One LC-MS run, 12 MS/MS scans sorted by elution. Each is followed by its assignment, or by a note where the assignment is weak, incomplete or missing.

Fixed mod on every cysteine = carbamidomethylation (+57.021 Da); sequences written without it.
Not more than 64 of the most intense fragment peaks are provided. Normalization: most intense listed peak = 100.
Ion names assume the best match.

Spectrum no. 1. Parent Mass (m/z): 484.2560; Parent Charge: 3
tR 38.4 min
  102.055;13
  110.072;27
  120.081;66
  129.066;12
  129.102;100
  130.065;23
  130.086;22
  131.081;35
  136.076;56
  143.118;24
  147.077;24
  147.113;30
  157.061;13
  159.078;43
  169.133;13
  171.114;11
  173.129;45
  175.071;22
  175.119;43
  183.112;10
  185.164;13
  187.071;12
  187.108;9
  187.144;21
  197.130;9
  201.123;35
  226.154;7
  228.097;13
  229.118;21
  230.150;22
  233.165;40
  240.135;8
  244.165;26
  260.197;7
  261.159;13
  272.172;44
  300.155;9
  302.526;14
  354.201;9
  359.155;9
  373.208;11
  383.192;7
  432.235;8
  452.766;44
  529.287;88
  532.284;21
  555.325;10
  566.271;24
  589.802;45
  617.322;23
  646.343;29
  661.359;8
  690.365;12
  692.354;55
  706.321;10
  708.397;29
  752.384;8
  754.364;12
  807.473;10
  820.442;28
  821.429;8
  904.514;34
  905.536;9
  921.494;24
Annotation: 175.12 [y1+]; 432.24 [y3+]; 529.29 [y4+]; 692.35 [y5+]; 820.44 [y6+]; 921.49 [y7+]; 532.28 [y9++]; 589.80 [y10++]; 646.34 [y11++]; 159.08 [b2+]; 131.08 [a2+]; 244.17 [a3+]; 300.16 [int. LDA]; 359.16 [int. DAAT]; 136.08 [Imm-Y]
Rank 1: ASLDAATKYPWAR as its M+1 isotope (99%)

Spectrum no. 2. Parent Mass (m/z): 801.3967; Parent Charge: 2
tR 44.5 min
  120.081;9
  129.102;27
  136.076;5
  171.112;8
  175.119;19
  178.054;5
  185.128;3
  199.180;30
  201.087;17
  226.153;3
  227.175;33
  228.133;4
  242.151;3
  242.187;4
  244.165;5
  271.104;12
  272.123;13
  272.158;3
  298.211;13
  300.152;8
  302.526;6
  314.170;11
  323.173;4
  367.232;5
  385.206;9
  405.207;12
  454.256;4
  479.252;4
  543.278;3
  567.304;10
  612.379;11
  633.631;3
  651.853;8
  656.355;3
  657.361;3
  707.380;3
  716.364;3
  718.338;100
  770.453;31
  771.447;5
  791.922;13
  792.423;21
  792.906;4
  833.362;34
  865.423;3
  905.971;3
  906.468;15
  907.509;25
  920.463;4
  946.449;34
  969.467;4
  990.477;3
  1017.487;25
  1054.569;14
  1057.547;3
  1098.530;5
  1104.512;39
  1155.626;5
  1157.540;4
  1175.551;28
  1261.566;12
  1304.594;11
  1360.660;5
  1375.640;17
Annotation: 175.12 [y1+]; 405.21 [y3+]; 718.34 [y6+]; 833.36 [y7+]; 946.45 [y8+]; 1017.49 [y9+]; 1104.51 [y10+]; 1175.55 [y11+]; 1304.59 [y12+]; 1375.64 [y13+]; 227.18 [b2+]; 298.21 [b3+]; 656.36 [b7+]; 1157.54 [y11-H2O+]; 567.30 [b6-H2O+]; 199.18 [a2+]; 792.91 [precursor-NH3++]; 185.13 [int. LA]; 201.09 [int. AE]; 272.12 [int. AEA]; 272.16 [int. SAL]; 300.15 [int. ALD]; 314.17 [int. LAE]; 385.21 [int. LAEA]
Rank 1: LLAEASALDPTDTER (90%)

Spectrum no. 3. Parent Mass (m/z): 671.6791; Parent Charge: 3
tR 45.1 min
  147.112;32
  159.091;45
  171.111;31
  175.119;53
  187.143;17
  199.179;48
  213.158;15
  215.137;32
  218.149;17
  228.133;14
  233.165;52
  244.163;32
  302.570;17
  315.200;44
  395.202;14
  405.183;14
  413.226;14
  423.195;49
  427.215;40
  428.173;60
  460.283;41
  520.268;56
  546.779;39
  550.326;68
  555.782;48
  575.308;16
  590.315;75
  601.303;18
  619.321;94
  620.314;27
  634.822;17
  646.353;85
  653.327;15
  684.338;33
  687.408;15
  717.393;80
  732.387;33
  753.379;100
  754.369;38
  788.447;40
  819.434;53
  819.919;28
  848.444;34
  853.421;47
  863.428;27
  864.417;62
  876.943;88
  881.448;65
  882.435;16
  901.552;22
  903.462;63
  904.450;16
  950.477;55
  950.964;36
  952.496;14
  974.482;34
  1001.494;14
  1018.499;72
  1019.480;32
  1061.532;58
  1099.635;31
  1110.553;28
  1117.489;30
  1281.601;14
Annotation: 147.11 [y1+]; 218.15 [y2+]; 590.32 [y6+]; 753.38 [y7+]; 881.45 [y8+]; 423.20 [b4+]; 619.32 [b6+]; 904.45 [b9+]; 1018.50 [b11+]; 863.43 [y8-H2O+]; 864.42 [y8-NH3+]; 405.18 [b4-H2O+]; 601.30 [b6-H2O+]; 395.20 [a4+]; 228.13 [int. GGL]
Rank 1: EHGVPVIGDGGLQYSGDIAK as its M+1 isotope (90%)

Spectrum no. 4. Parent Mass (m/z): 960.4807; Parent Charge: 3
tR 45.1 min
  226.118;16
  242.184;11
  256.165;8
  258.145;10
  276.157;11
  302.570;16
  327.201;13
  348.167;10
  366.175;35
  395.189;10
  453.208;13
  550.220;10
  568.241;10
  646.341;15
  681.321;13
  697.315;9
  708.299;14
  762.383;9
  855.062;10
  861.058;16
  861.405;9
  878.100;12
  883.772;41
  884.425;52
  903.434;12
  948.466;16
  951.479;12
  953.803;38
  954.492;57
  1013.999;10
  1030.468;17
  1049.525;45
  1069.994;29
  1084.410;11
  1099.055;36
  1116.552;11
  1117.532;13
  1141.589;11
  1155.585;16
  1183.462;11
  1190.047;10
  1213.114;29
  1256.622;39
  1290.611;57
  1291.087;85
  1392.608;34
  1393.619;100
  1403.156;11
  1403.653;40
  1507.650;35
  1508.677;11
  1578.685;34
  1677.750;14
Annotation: 276.16 [y2+]; 646.34 [y6+]; 903.43 [y9+]; 1014.00 [y20++]; 1049.53 [y21++]; 1099.06 [y22++]; 1155.59 [y23++]; 1213.11 [y24++]; 1256.62 [y25++]; 883.77 [y26+++]; 366.18 [b3+]; 453.21 [b4+]; 568.24 [b5+]; 681.32 [b6+]; 1116.55 [b22++]; 258.15 [y2-H2O+]; 348.17 [b3-H2O+]; 550.22 [b5-H2O+]; 762.38 [b7-H2O+]; 953.80 [precursor-H2O+++]; 256.17 [int. LAA]; 327.20 [int. LAAA]
Rank 1: EVHSDLVASGALRPDQDLAAADAAEVEK as its M+2 isotope (90%)

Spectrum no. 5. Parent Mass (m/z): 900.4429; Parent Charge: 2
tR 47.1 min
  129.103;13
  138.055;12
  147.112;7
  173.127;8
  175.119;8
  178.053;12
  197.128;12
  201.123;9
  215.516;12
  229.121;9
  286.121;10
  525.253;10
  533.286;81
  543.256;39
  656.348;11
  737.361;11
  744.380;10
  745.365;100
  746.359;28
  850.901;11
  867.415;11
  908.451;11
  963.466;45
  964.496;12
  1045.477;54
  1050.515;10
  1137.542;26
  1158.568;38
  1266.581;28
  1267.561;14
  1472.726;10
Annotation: 175.12 [y1+]; 533.29 [y5+]; 745.37 [y7+]; 1045.48 [y10+]; 1158.57 [y11+]; 1472.73 [y15+]; 850.90 [y17++]; 197.13 [b2+]; 543.26 [b6+]; 525.25 [b6-H2O+]; 286.12 [int. PMG]
Rank 1: VPMGSAVIGQDPN(deam)GPGFR (98%)

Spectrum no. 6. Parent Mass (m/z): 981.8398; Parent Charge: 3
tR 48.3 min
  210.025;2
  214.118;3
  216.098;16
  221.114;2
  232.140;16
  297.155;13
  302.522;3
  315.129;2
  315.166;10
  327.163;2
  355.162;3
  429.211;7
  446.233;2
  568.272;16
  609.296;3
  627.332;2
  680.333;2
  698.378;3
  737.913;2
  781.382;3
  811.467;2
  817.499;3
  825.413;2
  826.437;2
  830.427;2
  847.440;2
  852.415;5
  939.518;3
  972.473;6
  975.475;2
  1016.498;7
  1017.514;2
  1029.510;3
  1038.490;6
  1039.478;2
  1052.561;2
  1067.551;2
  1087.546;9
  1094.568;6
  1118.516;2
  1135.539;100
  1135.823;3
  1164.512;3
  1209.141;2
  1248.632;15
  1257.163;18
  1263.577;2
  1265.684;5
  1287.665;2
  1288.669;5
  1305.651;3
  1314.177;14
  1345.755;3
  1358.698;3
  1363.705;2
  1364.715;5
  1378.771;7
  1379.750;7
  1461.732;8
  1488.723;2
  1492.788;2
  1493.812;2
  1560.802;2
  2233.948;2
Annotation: 232.14 [y2+]; 446.23 [y4+]; 609.30 [y5+]; 680.33 [y6+]; 781.38 [y7+]; 852.42 [y8+]; 1038.49 [y10+]; 1135.54 [y11+]; 568.27 [y11++]; 1248.63 [y12+]; 1461.73 [y14+]; 1560.80 [y15+]; 1257.16 [y24++]; 1314.18 [y25++]; 1363.71 [y26++]; 216.10 [b2+]; 315.17 [b3+]; 429.21 [b4+]; 1067.55 [b10+]; 847.44 [b16++]; 1118.52 [y11-NH3+]; 1305.65 [y25-NH3++]; 297.16 [b3-H2O+]; 214.12 [int. VN]; 327.16 [int. PTQ]; 355.16 [int. PGEA]
Rank 1: NTVNPTQLQAGEKVNVIPGEATAYVDGR as its M+2 isotope (99%)

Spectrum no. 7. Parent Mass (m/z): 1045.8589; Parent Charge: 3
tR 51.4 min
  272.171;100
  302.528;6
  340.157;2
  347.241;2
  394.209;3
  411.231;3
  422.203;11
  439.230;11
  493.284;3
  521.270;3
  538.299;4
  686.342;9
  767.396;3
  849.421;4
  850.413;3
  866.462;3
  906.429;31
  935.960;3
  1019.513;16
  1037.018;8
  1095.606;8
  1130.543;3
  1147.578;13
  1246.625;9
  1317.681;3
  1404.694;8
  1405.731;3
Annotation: 272.17 [y2+]; 686.34 [y6+]; 849.42 [y7+]; 906.43 [y8+]; 1019.51 [y9+]; 1147.58 [y10+]; 1246.63 [y11+]; 1317.68 [y12+]; 1404.69 [y13+]; 340.16 [b4+]; 439.23 [b5+]; 538.30 [b6+]; 767.40 [b8+]; 866.46 [b9+]; 1095.61 [b11+]; 1130.54 [y10-NH3+]; 422.20 [b5-NH3+]; 521.27 [b6-NH3+]; 935.96 [b19-NH3++]; 411.23 [a5+]
Rank 1: AGPNVVTQVKTPDSDGYSAVQLGYGEIDPR as its M+2 isotope (99%)

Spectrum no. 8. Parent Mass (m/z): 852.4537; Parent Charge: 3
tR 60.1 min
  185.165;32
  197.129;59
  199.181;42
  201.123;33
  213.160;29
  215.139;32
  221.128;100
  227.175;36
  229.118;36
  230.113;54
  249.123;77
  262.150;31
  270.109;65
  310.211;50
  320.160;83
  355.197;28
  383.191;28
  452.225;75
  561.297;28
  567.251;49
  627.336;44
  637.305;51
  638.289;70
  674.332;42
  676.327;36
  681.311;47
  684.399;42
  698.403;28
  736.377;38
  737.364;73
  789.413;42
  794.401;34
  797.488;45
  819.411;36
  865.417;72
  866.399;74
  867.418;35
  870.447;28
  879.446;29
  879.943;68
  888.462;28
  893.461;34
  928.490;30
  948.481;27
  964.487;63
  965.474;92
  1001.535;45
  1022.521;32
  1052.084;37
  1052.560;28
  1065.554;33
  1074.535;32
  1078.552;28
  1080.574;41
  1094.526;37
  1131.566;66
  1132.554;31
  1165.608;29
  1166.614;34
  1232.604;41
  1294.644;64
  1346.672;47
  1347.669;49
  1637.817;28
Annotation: 452.23 [y4+]; 567.25 [y5+]; 638.29 [y6+]; 737.36 [y7+]; 866.40 [y8+]; 965.47 [y9+]; 1078.55 [y10+]; 1347.67 [y13+]; 674.33 [y13++]; 879.94 [y18++]; 227.18 [b2+]; 698.40 [b6+]; 797.49 [b7+]; 1232.60 [y12-H2O+]; 794.40 [y16-NH3++]; 199.18 [a2+]; 270.11 [int. PGD]; 355.20 [int. LGSP]; 383.19 [int. EVPG]
Rank 1: LILTQEVPGLGSPGDIVEVAN(deam)GYGR (90%)

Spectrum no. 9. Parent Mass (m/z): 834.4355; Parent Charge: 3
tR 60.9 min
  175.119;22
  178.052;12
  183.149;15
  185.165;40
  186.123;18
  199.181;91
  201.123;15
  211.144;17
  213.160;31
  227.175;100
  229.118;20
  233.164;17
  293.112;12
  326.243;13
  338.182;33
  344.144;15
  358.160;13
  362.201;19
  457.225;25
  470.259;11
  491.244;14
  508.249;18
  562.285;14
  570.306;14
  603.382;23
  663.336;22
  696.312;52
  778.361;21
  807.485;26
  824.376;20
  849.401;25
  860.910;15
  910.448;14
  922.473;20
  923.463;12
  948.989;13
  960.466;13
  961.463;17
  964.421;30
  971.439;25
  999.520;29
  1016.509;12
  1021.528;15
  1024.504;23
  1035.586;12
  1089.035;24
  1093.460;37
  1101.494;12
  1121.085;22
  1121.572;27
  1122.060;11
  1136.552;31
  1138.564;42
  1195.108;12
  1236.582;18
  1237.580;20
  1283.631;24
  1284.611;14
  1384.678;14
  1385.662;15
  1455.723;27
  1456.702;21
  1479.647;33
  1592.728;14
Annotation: 603.38 [y5+]; 807.49 [y7+]; 1035.59 [y9+]; 1121.09 [y22++]; 470.26 [b5+]; 849.40 [b9-H2O+]
Rank 1: ASTPLPDGQGAAQAAEEVGFPLFVK as its M+1 isotope (50%); ASTPLPDGQGAAQ(deam)AAEEVGFPLFVK (5%); other (45%)
Either deamidation, or the instrument picked a heavier isotope.

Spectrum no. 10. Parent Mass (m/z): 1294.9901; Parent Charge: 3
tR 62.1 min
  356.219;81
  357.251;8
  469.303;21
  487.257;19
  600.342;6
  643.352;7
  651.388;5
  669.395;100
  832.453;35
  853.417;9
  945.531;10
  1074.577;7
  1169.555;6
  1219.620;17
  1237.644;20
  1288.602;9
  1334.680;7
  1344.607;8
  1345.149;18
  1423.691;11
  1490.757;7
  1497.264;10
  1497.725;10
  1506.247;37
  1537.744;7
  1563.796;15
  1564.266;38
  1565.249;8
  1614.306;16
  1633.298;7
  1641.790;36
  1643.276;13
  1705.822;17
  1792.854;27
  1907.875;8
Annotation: 357.25 [y3+]; 669.40 [y7+]; 832.45 [y8+]; 945.53 [y9+]; 1074.58 [y10+]; 1237.64 [y11+]; 1423.69 [y13+]; 1537.74 [y14+]; 1705.82 [y16+]; 853.42 [y16++]; 1792.85 [y17+]; 1907.88 [y18+]; 1506.25 [y29++]; 1563.80 [y30++]; 1641.79 [y32++]; 356.22 [b3+]; 469.30 [b4+]; 600.34 [b5+]; 651.39 [y7-H2O+]; 1219.62 [y11-H2O+]; 1497.26 [y29-H2O++]; 1497.73 [y29-NH3++]; 1633.30 [y32-NH3++]; 487.26 [int. LELM]
Rank 1: ILELMGVDPLILGDHSSALDSPANGEYELYPGGTPLK as its M+1 isotope (90%)

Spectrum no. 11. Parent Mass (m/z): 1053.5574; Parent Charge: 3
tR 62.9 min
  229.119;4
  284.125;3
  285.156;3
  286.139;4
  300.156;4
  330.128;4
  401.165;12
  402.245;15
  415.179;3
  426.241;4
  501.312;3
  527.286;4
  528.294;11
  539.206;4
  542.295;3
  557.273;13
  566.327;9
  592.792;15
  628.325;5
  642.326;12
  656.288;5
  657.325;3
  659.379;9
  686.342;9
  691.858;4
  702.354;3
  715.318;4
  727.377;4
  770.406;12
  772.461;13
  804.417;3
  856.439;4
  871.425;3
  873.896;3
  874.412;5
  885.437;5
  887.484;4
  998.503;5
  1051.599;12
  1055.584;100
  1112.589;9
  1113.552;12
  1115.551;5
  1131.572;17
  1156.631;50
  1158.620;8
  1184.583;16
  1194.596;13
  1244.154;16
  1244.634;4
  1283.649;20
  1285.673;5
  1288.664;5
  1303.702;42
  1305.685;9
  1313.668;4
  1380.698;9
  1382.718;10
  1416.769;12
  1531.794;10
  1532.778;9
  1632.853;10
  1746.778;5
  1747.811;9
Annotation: 402.25 [y3+]; 501.31 [y4+]; 659.38 [y6+]; 772.46 [y7+]; 887.48 [y8+]; 1055.58 [y10+]; 528.29 [y10++]; 1156.63 [y11+]; 1303.70 [y12+]; 1416.77 [y13+]; 1531.79 [y14+]; 1632.85 [y15+]; 285.16 [b3+]; 542.30 [b5+]; 657.33 [b6+]; 770.41 [b7+]; 885.44 [b8+]; 998.50 [b9+]; 1113.55 [b10+]; 557.27 [b10++]; 1184.58 [b11+]; 592.79 [b11++]; 1283.65 [b12+]; 642.33 [b12++]; 1382.72 [b13+]; 691.86 [b13++]; 727.38 [b14++]; 1285.67 [y12-H2O+]; 804.42 [b16-H2O++]; 229.12 [int. DI]; 284.13 [int. PAD]; 286.14 [int. DAV]; 300.16 [int. LDA]; 415.18 [int. DLDA]
Rank 1: VANKEDIDLDAVVAATDLFTPADLSAVVQR as its M+2 isotope (99%)

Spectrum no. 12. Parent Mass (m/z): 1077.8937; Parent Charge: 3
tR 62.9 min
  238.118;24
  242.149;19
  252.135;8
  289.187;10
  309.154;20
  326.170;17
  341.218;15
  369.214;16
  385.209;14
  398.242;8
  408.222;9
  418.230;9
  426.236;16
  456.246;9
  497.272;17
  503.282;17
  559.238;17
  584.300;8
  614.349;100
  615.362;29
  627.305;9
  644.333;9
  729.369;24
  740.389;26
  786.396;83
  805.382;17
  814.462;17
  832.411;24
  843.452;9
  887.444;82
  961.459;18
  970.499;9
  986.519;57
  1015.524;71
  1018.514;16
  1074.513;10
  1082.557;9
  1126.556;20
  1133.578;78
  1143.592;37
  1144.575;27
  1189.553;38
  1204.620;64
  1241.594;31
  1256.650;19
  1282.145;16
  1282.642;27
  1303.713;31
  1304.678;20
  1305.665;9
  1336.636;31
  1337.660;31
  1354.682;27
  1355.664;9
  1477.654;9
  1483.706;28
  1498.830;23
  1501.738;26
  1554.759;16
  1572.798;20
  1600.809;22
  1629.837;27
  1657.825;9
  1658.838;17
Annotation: 289.19 [y3+]; 418.23 [y4+]; 614.35 [y6+]; 729.37 [y7+]; 786.40 [y8+]; 887.44 [y9+]; 986.52 [y10+]; 1133.58 [y11+]; 1204.62 [y12+]; 1572.80 [y16+]; 1629.84 [y17+]; 385.21 [b4+]; 584.30 [b6+]; 740.39 [b8+]; 1126.56 [b12+]; 1241.59 [b13+]; 1354.68 [b14+]; 1501.74 [b15+]; 1600.81 [b16+]; 1657.83 [b17+]; 1337.66 [b14-NH3+]; 242.15 [int. AVA]; 326.17 [int. PVE]; 369.21 [int. PTAV]; 1658.84 [b17+ isotope]
Rank 1: IAAEQAGVTGLDDLFVGPTAVAFVTGDPVEAAK as its M+2 isotope (99%)

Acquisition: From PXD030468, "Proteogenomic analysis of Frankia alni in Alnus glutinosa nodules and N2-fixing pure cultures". The sample material stems from Frankia alni. Conditions of this sample: strain: ACN14a. Protease for the digest: trypsin. The mass spectrometer used for acquisition was Q Exactive HF.